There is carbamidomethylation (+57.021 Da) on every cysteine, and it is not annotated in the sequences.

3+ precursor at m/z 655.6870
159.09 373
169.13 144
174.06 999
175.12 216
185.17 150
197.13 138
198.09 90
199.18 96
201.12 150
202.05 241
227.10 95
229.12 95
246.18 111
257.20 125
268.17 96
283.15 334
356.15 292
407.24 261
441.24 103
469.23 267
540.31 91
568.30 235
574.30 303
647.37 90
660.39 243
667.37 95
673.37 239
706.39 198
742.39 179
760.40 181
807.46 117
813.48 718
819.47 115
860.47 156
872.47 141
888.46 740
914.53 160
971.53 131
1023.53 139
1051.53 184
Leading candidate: (ac)-LRFDVSQYTPEEIVVK
Chance of being right: 0.35
Competing matches: -
Observed mass: 1964.039 Da
Assignments:
159.09 373 unassigned
169.13 144 unassigned
174.06 999 unassigned
175.12 216 unassigned
185.17 150 unassigned
197.13 138 unassigned
198.09 90 unassigned
199.18 96 unassigned
201.12 150 unassigned
202.05 241 unassigned
227.10 95 unassigned
229.12 95 unassigned
246.18 111 y2
257.20 125 unassigned
268.17 96 unassigned
283.15 334 unassigned
356.15 292 internal PEE
407.24 261 y7^2+
441.24 103 unassigned
469.23 267 internal PEEI
540.31 91 unassigned
568.30 235 internal PEEIV
574.30 303 b4
647.37 90 unassigned
660.39 243 unassigned
667.37 95 internal PEEIVV
673.37 239 b5
706.39 198 unassigned
742.39 179 b6-H2O
760.40 181 b6
807.46 117 unassigned
813.48 718 y7
819.47 115 unassigned
860.47 156 a7
872.47 141 unassigned
888.46 740 b7
914.53 160 y8
971.53 131 unassigned
1023.53 139 a8
1051.53 184 b8

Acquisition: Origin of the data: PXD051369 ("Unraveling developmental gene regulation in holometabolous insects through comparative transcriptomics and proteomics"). The biological source of the sample is Bombyx mori. Sample details: material: whole animal; time: egg, freshly laid (white); stage: egg. Proteolysis: trypsin. Acquisition: HCD on Orbitrap Exploris 480.